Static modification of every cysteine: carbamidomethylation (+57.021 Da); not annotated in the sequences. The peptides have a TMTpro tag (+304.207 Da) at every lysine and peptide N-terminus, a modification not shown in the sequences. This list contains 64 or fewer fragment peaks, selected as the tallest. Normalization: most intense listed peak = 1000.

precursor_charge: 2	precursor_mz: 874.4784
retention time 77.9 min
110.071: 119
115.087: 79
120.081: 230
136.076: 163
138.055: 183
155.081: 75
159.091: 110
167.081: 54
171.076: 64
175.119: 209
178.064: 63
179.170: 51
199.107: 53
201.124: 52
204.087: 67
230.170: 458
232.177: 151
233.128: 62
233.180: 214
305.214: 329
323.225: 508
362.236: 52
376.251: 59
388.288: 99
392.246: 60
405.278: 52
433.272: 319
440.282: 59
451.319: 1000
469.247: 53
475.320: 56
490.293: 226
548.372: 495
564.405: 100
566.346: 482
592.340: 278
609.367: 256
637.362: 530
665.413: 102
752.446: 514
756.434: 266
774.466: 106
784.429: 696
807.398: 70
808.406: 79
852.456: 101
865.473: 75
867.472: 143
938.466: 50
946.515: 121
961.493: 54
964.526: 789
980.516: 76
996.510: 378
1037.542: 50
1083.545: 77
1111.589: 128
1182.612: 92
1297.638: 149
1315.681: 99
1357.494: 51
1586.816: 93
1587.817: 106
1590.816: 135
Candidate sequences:
- QGFFPDSVN(deam)K | 0.99
Monoisotopic mass: 1746.9438 Da | Mass error: -0.9 ppm | Matched intensity: 58% | Cleavages seen: 9 of 9 | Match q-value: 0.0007 | Taxon: Homo sapiens | Observed mass: 1746.942 Da | Order taken from the database: none
Peak annotations: 120.081 Imm-F; 305.214 whole tag; 405.278 a(1); 433.272 b(1); 451.319 y(1); 490.293 b(2); 566.346 y(2); 609.367 a(3); 637.362 b(3); 665.413 y(3); 752.446 y(4); 756.434 a(4); 784.429 b(4); 865.473 precursor-H2O 2+; 867.472 y(5); 946.515 y(6)-H2O; 964.526 y(6); 996.510 b(6); 1083.545 b(7); 1111.589 y(7); 1182.612 b(8); 1297.638 b(9); 1315.681 y(9)

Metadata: Material from Homo sapiens was analysed. Protease used: trypsin. Data were collected with HCD fragmentation on Orbitrap Exploris 480.